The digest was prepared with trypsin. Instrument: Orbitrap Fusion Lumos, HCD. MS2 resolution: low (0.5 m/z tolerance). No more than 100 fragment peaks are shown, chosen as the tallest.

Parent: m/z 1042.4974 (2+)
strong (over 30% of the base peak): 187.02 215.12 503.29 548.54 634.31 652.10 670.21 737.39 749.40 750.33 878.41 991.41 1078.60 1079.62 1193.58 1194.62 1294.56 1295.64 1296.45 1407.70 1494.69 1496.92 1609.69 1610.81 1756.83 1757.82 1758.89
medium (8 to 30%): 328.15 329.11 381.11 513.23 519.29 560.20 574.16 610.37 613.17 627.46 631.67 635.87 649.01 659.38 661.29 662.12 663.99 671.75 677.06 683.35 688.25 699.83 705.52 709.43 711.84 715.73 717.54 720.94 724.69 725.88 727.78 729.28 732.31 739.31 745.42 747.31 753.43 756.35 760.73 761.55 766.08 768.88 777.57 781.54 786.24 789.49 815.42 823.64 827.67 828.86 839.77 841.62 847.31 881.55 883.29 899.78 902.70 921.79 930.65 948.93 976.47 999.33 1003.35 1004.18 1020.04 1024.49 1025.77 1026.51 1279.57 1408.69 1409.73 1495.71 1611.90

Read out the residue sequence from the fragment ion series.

A precursor at m/z 1042.4974 with charge 2+ means a neutral mass of 2082.980 Da.

Reading from the C-terminal end, the y series starts at water plus a proton (19.018):
y 329.11: +310.09 = a gap that may be F + Y, or M(+15.99) + Y (this step gives no order)
y 503.29: +174.18 = a gap that may be A + C, or S + S (this step gives no order)
y 634.31: +131.02 = M
y 749.40: +115.09 = D
y 878.41: +129.01 = E
y 991.41: +113.00 = L/I
y 1078.60: +87.19 = S
y 1193.58: +114.98 = D
y 1294.56: +100.98 = T
y 1407.70: +113.14 = L/I
y 1494.69: +86.99 = S
y 1609.69: +115.00 = D
y 1756.83: +147.14 = F
Delta mass, final y ion to intact peptide (MH+): 327.16 = residues not identified by this step

Take a proton (1.007) as the start and read the b series from the N-terminus:
b2 215.12: +214.11 = a gap that may be D + V, or L/I + T (this step gives no order)
b3 328.15: +113.03 = L/I

So far the sequence reads [214.11]LFDSLTDSLEDM[174.18][310.09], with masses in place of the unread parts. L is written for L/I.

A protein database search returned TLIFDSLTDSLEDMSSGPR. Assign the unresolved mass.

214.11 = TL (calculated 214.132)
174.18 = SS (calculated 174.064)
310.09 = GPR (calculated 310.175)
Total: 2082.978 Da calculated, 2082.980 Da from the precursor.

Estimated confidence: very high, 99%
Fragment annotation: 329.11 y3 +GPR | 503.29 y5 +SS | 634.31 y6 +M | 749.40 y7 +D | 878.41 y8 +E | 991.41 y9 +L | 1078.60 y10 +S | 1193.58 y11 +D | 1294.56 y12 +T | 1407.70 y13 +L | 1494.69 y14 +S | 1609.69 y15 +D | 1756.83 y16 +F | 215.12 b2 +TL | 328.15 b3 +I | 732.31 y7-NH3 | 659.38 b6-H2O | 1079.62 y10 iso1 | 1194.62 y11 iso1 | 1295.64 y12 iso1 | 1408.69 y13 iso1 | 1495.71 y14 iso1 | 1610.81 y15 iso1 | 1757.82 y16 iso1